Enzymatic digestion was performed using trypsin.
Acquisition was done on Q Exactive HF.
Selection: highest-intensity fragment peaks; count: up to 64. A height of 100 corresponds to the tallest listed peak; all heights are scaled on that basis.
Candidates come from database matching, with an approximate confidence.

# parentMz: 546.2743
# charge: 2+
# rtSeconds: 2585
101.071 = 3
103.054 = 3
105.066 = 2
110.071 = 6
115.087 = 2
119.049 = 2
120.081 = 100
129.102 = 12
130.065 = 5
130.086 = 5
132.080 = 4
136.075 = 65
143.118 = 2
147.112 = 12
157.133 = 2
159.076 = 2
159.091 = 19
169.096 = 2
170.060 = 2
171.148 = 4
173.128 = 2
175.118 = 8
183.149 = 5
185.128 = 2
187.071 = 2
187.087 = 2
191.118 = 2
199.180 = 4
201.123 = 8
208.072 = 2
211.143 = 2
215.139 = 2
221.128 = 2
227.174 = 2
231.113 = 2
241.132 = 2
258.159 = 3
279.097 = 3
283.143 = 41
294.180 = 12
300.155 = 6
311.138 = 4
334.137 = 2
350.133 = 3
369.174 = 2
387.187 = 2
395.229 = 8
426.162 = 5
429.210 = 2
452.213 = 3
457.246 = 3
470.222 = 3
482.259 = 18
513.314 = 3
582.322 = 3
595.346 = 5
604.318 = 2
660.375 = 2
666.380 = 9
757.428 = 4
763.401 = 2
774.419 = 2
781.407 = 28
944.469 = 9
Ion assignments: 120.081 = imm F | 136.075 = imm Y | 283.143 = a2 | 781.407 = y7 | 482.259 = y4 | 147.112 = y1 | 129.102 = y1-H2O | 294.180 = y2 | 944.469 = y8 | 666.380 = y6 | 395.229 = y3 | 201.123 = internal IS | 300.155 = internal DAI | 595.346 = y5 | 426.162 = b3 | 130.086 = y1-NH3 | 311.138 = b2 | 350.133 = internal YDA | 279.097 = internal YD | 159.076 = internal DA-CO | 157.133 = internal AI-CO | 187.071 = internal DA | 173.128 = internal IS-CO | 185.128 = internal AI | 763.401 = y7-H2O | 387.187 = internal DAIS
Peptide call: FYDAISTFK
ID confidence: 0.99
Chemical formula: C53H74N10O15; Theoretical neutral mass: 1090.5335 Da; Intensity explained: 74%; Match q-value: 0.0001; Precursor neutral mass: 1090.534 Da